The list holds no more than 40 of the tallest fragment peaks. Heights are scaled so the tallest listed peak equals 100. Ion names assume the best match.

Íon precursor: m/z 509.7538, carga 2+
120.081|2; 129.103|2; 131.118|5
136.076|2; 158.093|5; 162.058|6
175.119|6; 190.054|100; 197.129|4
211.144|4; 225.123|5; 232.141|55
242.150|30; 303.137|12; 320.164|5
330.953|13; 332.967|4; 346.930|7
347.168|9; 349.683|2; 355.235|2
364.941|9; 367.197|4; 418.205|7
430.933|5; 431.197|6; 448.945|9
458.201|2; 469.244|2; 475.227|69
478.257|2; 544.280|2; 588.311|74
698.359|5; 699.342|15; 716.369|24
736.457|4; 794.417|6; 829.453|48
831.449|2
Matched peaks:
y1-NH3: 158.093
a1: 162.058
y1: 175.119
b1: 190.054
y2: 232.141
internal-LQ: 242.150
b2: 303.137
y3: 347.168
y7-H2O++: 349.683
internal-LQL: 355.235
b3-CH4SO: 367.197
y4: 418.205
b3: 431.197
y5-NH3: 458.201
y5: 475.227
b4: 544.280
y6: 588.311
y7-H2O: 698.359
y7-NH3: 699.342
y7: 716.369
y8: 829.453
Candidate sequences:
* (ac)-M(ox)LQLGADGR, 0.99
Modifications: acetylation on the N-terminus and oxidation on M1; Calculated monoisotopic mass: 1017.4913 Da; Bond coverage: 8 of 8; From protein: Glia-derived nexin (SERPINE2, P07093); Location: 64-72; Precursor neutral mass: 1017.493 Da; Order taken from the database: none

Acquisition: Organism: Homo sapiens. The data were collected using HCD fragmentation.